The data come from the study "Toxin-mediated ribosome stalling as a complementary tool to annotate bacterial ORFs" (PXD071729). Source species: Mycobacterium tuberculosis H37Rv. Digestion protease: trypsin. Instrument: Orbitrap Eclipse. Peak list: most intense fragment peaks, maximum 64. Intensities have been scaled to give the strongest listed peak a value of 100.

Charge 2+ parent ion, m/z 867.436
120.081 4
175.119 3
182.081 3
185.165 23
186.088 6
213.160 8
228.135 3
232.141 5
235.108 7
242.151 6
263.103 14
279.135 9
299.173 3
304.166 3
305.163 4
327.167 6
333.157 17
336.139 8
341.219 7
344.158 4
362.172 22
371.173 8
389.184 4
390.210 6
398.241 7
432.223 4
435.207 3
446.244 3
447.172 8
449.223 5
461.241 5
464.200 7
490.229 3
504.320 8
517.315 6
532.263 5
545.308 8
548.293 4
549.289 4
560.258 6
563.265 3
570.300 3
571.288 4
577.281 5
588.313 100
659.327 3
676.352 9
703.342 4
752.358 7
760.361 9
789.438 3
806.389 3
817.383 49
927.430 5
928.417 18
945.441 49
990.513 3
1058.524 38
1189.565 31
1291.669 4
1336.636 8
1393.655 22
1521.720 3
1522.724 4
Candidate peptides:
- VIQGFMIQGGDPTGTGR (99%)
Calculated mass: 1732.8567 Da; Matched intensity: 76%; Cleavages seen: 13 of 16; From protein: Peptidyl-prolyl cis-trans isomerase A (ppiA, P9WHW3); Position in protein: 74-90; Order not fixed by the main ion series: V1-I2, P12-T13, G14-T15
Matched peaks:
* 120.081 = imm F
* 175.119 = y(1)
* 185.165 = a(2)
* 186.088 = QG internal
* 213.160 = b(2)
* 232.141 = y(2)
* 242.151 = IQ internal
* 299.173 = IQG internal
* 333.157 = QGF internal
* 336.139 = GFM internal
* 341.219 = b(3)
* 390.210 = y(4)
* 398.241 = b(4)
* 446.244 = IQGF internal
* 449.223 = GFMI internal
* 464.200 = QGFM internal
* 517.315 = a(5)
* 545.308 = b(5)
* 570.300 = y(6)-H2O
* 571.288 = y(6)-NH3
* 588.313 = y(6)
* 659.327 = b(6)-NH3
* 676.352 = b(6)
* 703.342 = y(7)
* 752.358 = y(15)-H2O++
* 760.361 = y(8)
* 789.438 = b(7)
* 817.383 = y(9)
* 927.430 = y(10)-H2O
* 928.417 = y(10)-NH3
* 945.441 = y(10)
* 1058.524 = y(11)
* 1189.565 = y(12)
* 1336.636 = y(13)
* 1393.655 = y(14)
* 1521.720 = y(15)
* 1522.724 = y(15) 13C